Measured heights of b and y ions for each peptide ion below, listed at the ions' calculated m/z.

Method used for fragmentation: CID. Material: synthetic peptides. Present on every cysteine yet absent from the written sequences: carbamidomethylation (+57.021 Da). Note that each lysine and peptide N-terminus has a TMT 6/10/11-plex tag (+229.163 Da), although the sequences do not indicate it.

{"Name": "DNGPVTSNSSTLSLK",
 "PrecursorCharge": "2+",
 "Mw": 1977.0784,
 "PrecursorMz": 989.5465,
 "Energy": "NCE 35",
 "MZ": [345.1971, 376.2757, 459.2401, 489.3598, 516.2615, 576.3918, 613.3143, 683.3930, 689.4759, 712.3827, 731.9194, 760.4301, 790.5236, 813.4304, 817.4515, 877.5556, 900.4624, 964.5876, 1014.5054, 1078.6306, 1101.5374, 1165.6626, 1188.5695, 1266.7102, 1289.6171, 1365.7787, 1402.7012, 1462.8314, 1489.7332, 1519.8529, 1602.8173, 1633.8959],
 "relInt": [290, 589, 280, 340, 330, 759, 130, 50, 330, 689, 20, 20, 260, 370, 20, 360, 210, 390, 300, 370, 230, 759, 130, 999, 210, 70, 400, 390, 250, 330, 250, 390],
 "label": ["b1", "y1", "b2", "y2", "b3", "y3", "b4", "y11++", "y4", "b5", "y12++", "y13++", "y5", "b6", "y14++", "y6", "b7", "y7", "b8", "y8", "b9", "y9", "b10", "y10", "b11", "y11", "b12", "y12", "b13", "y13", "b14", "y14"]}

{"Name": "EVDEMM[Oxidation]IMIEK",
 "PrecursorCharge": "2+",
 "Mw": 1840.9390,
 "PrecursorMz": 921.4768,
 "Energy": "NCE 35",
 "MZ": [359.2128, 376.2757, 505.3183, 573.3082, 618.4024, 702.3508, 749.4429, 833.3912, 862.5269, 1269.6454],
 "relInt": [166, 333, 333, 999, 166, 333, 333, 333, 166, 333],
 "label": ["b1", "y1", "y2", "b3", "y3", "b4", "y4", "b5", "y5", "y8"]}

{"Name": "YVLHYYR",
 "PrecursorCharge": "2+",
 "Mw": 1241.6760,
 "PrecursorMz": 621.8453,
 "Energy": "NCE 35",
 "MZ": [175.1190, 338.1823, 371.7261, 376.1979, 393.2336, 425.7321, 453.2578, 492.3019, 501.2456, 534.7894, 605.3860, 638.3045, 742.4449, 751.3886, 850.4570, 905.5082, 1068.5715],
 "relInt": [20, 70, 999, 50, 430, 20, 579, 460, 160, 290, 819, 330, 659, 480, 569, 509, 480],
 "label": ["y1", "y2", "b4++", "y5++", "b1", "y6++", "b5++", "b2", "y3", "b6++", "b3", "y4", "b4", "y5", "y6", "b5", "b6"]}